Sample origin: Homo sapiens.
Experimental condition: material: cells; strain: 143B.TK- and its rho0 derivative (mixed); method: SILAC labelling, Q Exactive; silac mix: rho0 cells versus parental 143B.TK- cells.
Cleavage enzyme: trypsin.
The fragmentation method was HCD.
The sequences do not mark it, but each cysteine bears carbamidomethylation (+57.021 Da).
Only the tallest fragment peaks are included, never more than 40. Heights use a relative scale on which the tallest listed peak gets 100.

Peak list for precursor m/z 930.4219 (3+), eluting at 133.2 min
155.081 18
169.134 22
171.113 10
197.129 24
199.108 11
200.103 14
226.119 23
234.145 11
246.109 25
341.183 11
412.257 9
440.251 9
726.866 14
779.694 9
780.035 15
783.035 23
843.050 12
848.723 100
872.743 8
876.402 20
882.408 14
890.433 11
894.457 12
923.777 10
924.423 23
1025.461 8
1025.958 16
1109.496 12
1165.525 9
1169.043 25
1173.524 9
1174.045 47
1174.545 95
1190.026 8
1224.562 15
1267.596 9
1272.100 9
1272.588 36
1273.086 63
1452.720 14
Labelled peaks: y2 (234.145); y8 (894.457); y14 (1452.720); y14^2 (726.866); y20^2 (1109.496); y21^2 (1173.524); y23^2 (1272.588); y23^3 (848.723); y24^3 (882.408); b3 (246.109); prec-18^3 (924.423); y23^2+i (1273.086)
Ranking:
  SGTPTQDEM[Oxidation]MDKPTSSSVDTMSLLSK (30%)
  SGTPTQDEMM[Oxidation]DKPTSSSVDTMSLLSK (30%)
These differ only in where the modification sits.
Neutral mass: 2788.244 Da